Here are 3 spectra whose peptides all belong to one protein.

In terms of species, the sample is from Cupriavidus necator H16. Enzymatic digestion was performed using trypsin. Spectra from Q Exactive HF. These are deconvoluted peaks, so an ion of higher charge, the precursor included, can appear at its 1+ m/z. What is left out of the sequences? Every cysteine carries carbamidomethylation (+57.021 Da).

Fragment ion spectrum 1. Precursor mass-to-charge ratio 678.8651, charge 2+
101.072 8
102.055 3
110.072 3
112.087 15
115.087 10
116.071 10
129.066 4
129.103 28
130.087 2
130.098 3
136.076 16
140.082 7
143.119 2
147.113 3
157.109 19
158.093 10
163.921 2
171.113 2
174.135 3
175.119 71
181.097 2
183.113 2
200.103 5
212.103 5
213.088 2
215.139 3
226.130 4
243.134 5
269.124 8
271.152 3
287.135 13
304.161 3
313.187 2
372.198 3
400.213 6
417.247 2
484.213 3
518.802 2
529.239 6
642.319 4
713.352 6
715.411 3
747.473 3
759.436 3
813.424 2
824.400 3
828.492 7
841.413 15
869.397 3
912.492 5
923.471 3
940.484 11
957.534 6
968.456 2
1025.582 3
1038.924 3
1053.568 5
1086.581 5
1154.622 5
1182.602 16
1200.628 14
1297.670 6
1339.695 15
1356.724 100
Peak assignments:
101.07  imm. Q
102.06  imm. E
112.09  imm. R-NH3
157.11  y1-H2O
158.09  y1-NH3
175.12  y1
271.15  b2
287.14  y2-NH3
304.16  y2
313.19  int. LAQ
372.20  a3
400.21  y3-NH3
417.25  y3
529.24  b4
642.32  b5
713.35  b6
715.41  y6
813.42  a7
824.40  b7-NH3
828.49  y7
841.41  b7
912.49  a8
923.47  b8-NH3
940.48  b8
957.53  y8
1053.57  b9
1086.58  y9
1154.62  a10
1182.60  b10
1200.63  y10
1356.72  precursor
Candidate sequences:
1. RNEELAQVLER, secure

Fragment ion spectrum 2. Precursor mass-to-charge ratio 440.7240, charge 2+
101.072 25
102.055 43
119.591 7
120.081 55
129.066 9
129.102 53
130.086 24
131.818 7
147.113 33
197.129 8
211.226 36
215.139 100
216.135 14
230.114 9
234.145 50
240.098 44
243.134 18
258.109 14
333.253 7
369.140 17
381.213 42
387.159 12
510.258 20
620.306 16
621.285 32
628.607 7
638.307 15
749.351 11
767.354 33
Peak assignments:
101.07  imm. Q
102.06  imm. E
120.08  imm. F
129.10  y1-H2O
130.09  y1-NH3
147.11  y1
215.14  a2
216.14  y2-H2O
230.11  int. EQ-CO
234.15  y2
240.10  int. EQ-H2O
243.13  b2
258.11  int. EQ
381.21  y3
510.26  y4
620.31  y5-H2O
621.29  y5-NH3
749.35  y6-H2O
767.35  y6
Candidate sequences:
1. LEQEFSK, secure

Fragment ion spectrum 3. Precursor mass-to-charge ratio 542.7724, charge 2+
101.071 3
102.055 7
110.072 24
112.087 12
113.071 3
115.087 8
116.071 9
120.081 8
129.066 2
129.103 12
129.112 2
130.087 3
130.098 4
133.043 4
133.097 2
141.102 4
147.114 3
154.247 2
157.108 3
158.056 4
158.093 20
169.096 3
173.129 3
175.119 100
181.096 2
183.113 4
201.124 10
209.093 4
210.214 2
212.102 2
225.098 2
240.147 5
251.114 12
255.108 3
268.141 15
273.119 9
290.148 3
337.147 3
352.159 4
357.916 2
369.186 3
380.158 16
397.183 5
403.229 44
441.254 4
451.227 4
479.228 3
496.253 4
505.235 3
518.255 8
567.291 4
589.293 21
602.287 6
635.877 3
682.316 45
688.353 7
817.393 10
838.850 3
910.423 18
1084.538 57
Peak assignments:
101.07  imm. Q
102.06  imm. E
112.09  imm. R-NH3
157.11  y1-H2O
158.09  y1-NH3
175.12  y1
240.15  a2
251.11  b2-NH3
268.14  b2
273.12  y2-NH3
290.15  y2
369.19  a3
380.16  b3-NH3
397.18  b3
403.23  y3
479.23  b4-NH3
496.25  b4
518.26  y4
567.29  b5
589.29  y5
682.32  b6
688.35  y6
817.39  y7
910.42  b8
1084.54  precursor
Candidate sequences:
1. (pyro)-QREVADLDR, secure

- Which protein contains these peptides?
  Hypothetical outer membrane protein (H16_A2046, Q0KA25).

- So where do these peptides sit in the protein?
  LEQEFSK (56-62), QREVADLDR (97-105), RNEELAQVLER (122-132).

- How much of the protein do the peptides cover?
  27 out of 175 residues (15%).